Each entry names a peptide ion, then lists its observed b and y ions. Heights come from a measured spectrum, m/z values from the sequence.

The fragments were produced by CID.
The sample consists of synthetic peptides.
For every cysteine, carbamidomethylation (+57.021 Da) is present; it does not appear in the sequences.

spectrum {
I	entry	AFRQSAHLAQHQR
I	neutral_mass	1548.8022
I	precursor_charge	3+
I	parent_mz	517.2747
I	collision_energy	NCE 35
399.7039 : 100 (b7++)
639.3322 : 94 (y5+)
456.2459 : 74 (b8++)
752.4162 : 44 (y6+)
568.2950 : 40 (y4+)
491.7645 : 32 (b9++)
376.7117 : 30 (y6++)
440.2365 : 30 (y3+)
661.3416 : 28 (b6+)
798.4006 : 27 (b7+)
624.3232 : 18 (b11++)
688.3525 : 18 (b12++)
445.2412 : 17 (y7++)
555.7938 : 14 (b10++)
303.1775 : 12 (y2+)
175.1190 : 5 (y1+)
480.7597 : 5 (y8++)
666.3556 : 4 (y11++)
889.4751 : 3 (y7+)
590.3045 : 3 (b5+)
284.6512 : 2 (y4++)
220.6219 : 2 (y3++)
1110.5803 : 2 (b10+)
588.3051 : 2 (y10++)
375.2139 : 1 (b3+)
739.8898 : 1 (y12++)
252.1399 : 1 (b4++)
331.1745 : 1 (b6++)
911.4846 : 1 (b8+)
982.5217 : 1 (b9+)
524.2758 : 1 (y9++)
320.1697 : 1 (y5++)
1247.6392 : 1 (b11+)
960.5122 : 1 (y8+)
}

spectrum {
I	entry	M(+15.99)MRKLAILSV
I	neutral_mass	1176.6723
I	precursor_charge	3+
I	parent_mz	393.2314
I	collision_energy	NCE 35
530.8039 : 100 (b9++)
487.2879 : 30 (b8++)
372.2549 : 14 (y7++)
205.1183 : 8 (y2+)
430.7459 : 4 (b7++)
118.0863 : 3 (y1+)
431.2864 : 2 (y4+)
338.6853 : 1 (b5++)
318.2024 : 1 (y3+)
374.2039 : 1 (b6++)
515.8257 : 1 (y9++)
279.0832 : 1 (b2+)
282.1432 : 1 (b4++)
435.1843 : 1 (b3+)
450.3055 : 1 (y8++)
502.3235 : 1 (y5+)
676.3633 : 1 (b5+)
747.4004 : 1 (b6+)
860.4845 : 1 (b7+)
563.2792 : 1 (b4+)
218.0958 : 1 (b3++)
615.4076 : 1 (y6+)
899.6036 : 1 (y8+)
}

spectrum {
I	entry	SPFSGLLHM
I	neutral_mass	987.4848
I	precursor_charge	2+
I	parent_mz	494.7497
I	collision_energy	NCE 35
657.3389 : 100 (y6+)
451.2336 : 95 (y8++)
570.3068 : 85 (y5+)
804.4073 : 78 (y7+)
420.2242 : 68 (b8++)
402.7073 : 65 (y7++)
332.1605 : 30 (b3+)
419.1925 : 25 (b4+)
185.0921 : 24 (b2+)
287.1172 : 20 (y2+)
400.2013 : 16 (y3+)
702.3821 : 13 (b7+)
476.2140 : 13 (b5+)
513.2853 : 10 (y4+)
839.4410 : 10 (b8+)
589.2980 : 7 (b6+)
150.0583 : 1 (y1+)
901.4600 : 1 (y8+)
329.1731 : 1 (y6++)
285.6570 : 1 (y5++)
257.1463 : 1 (y4++)
}

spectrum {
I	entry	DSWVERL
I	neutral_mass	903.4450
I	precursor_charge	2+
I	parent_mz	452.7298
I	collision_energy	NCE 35
516.3140 : 100 (y4+)
417.2456 : 69 (y3+)
702.3933 : 38 (y5+)
488.2140 : 25 (b4+)
389.1456 : 23 (b3+)
773.3577 : 11 (b6+)
617.2566 : 4 (b5+)
395.2163 : 2 (y6++)
351.7003 : 2 (y5++)
258.6606 : 1 (y4++)
789.4254 : 1 (y6+)
}

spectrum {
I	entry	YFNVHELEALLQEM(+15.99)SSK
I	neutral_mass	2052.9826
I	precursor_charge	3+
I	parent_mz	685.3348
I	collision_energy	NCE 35
608.8035 : 100 (b10++)
725.3134 : 84 (y6+)
665.3455 : 80 (b11++)
838.3975 : 45 (y7+)
597.2549 : 37 (y5+)
552.2615 : 33 (b9++)
729.3748 : 30 (b12++)
867.4138 : 29 (b14++)
793.8961 : 26 (b13++)
910.9298 : 25 (b15++)
1216.5997 : 19 (b10+)
1103.5156 : 16 (b9+)
468.2122 : 16 (y4+)
419.7024 : 13 (y7++)
945.9669 : 9 (y16++)
1032.4785 : 7 (b8+)
321.1768 : 6 (y3+)
476.2444 : 6 (y8++)
872.4327 : 6 (y15++)
951.4816 : 6 (y8+)
661.3093 : 6 (b5+)
1329.6837 : 6 (b11+)
516.7429 : 5 (b8++)
903.4359 : 4 (b7+)
1022.5187 : 4 (y9+)
363.1603 : 3 (y6++)
511.7630 : 3 (y9++)
632.8263 : 3 (y11++)
576.2843 : 2 (y10++)
790.3519 : 2 (b6+)
234.1448 : 2 (y2+)
524.2504 : 2 (b4+)
765.8771 : 2 (y13++)
425.1819 : 1 (b3+)
299.1311 : 1 (y5++)
1151.5613 : 1 (y10+)
815.4113 : 1 (y14++)
452.2216 : 1 (b7++)
395.6796 : 1 (b6++)
311.1390 : 1 (b2+)
331.1583 : 1 (b5++)
}

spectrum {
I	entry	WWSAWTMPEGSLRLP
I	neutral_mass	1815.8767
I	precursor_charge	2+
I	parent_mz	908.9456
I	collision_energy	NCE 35
868.4887 : 100 (y8+)
1100.5769 : 42 (y10+)
999.5292 : 28 (y9+)
851.4139 : 26 (b14++)
1444.7253 : 25 (y13+)
1286.6561 : 20 (y11+)
949.4025 : 16 (b7+)
794.8719 : 12 (b13++)
373.1659 : 9 (b2+)
642.3933 : 9 (y6+)
717.3143 : 9 (b5+)
1357.6932 : 8 (y12+)
818.3621 : 7 (b6+)
498.3398 : 5 (y4+)
385.2558 : 5 (y3+)
771.4359 : 4 (y7+)
1588.7366 : 4 (b13+)
531.2350 : 4 (b4+)
585.3719 : 3 (y5+)
460.1979 : 3 (b3+)
815.9059 : 3 (y14++)
1175.4979 : 3 (b9+)
1432.6354 : 3 (b12+)
1319.5514 : 2 (b11+)
679.3503 : 1 (y12++)
1232.5193 : 1 (b10+)
722.8663 : 1 (y13++)
386.2216 : 1 (y7++)
434.7480 : 1 (y8++)
500.2682 : 1 (y9++)
1701.8206 : 1 (b14+)
1046.4553 : 1 (b8+)
1630.8046 : 1 (y14+)
}

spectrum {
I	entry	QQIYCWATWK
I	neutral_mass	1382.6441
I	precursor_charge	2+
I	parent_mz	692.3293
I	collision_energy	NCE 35
851.3868 : 100 (y6+)
1014.4502 : 89 (y7+)
434.2398 : 51 (y3+)
505.2769 : 42 (y4+)
1127.5343 : 29 (y8+)
564.2708 : 25 (y8++)
333.1921 : 23 (y2+)
533.2719 : 14 (b4+)
628.3000 : 11 (y9++)
507.7287 : 11 (y7++)
370.2085 : 7 (b3+)
257.1244 : 6 (b2+)
1051.4666 : 3 (b8+)
950.4189 : 3 (b7+)
1237.5459 : 3 (b9+)
879.3818 : 2 (b6+)
346.1818 : 1 (y5++)
1255.5929 : 1 (y9+)
426.1971 : 1 (y6++)
691.3562 : 1 (y5+)
}